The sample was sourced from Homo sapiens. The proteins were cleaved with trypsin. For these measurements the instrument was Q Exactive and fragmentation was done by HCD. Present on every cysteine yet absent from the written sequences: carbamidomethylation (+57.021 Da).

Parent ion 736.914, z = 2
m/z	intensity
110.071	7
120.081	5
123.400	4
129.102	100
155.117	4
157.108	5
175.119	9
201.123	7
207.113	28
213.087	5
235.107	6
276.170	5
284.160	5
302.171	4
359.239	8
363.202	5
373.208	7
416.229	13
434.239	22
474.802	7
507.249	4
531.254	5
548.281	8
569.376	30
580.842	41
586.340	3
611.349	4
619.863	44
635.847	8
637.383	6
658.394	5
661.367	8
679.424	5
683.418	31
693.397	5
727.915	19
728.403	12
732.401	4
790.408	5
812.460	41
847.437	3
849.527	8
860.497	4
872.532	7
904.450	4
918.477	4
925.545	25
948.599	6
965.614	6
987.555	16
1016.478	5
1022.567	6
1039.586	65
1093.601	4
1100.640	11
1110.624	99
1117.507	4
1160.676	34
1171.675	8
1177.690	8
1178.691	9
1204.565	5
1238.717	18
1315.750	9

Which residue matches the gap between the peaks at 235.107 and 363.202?
gap=128.095; residue=lysine (K); residue mass=128.095

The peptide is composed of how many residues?
Length: 13 residues.

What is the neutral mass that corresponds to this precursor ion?
Take the m/z, subtract 1.00728, multiply what remains by 2, and you get 1471.813 Da.

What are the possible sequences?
{"SFKANLENPIRLA": "almost certain, 99%"}

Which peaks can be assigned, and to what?
y10: 1110.624
y9: 1039.586
y11++: 619.863
y7: 812.460
y6: 683.418
y5: 569.376
a2: 207.113
y8: 925.545
b4: 434.239
y11: 1238.717
b4-H2O: 416.229
parent-NH3++: 728.403
b5: 548.281
b6: 661.367
y3: 359.239
b11++: 635.847
y9-NH3: 1022.567
b2: 235.107
immonium F: 120.081
int(FK): 276.170
b3: 363.202
b7: 790.408
b5-NH3: 531.254
y12++: 693.397
b8: 904.450
y11-NH3++: 611.349
y10-NH3: 1093.601

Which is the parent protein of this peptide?
Pyruvate dehydrogenase protein X component, mitochondrial (PDHX, O00330), residues 489 to 501.

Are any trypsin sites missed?
2; cleavage was missed after K3 and R11.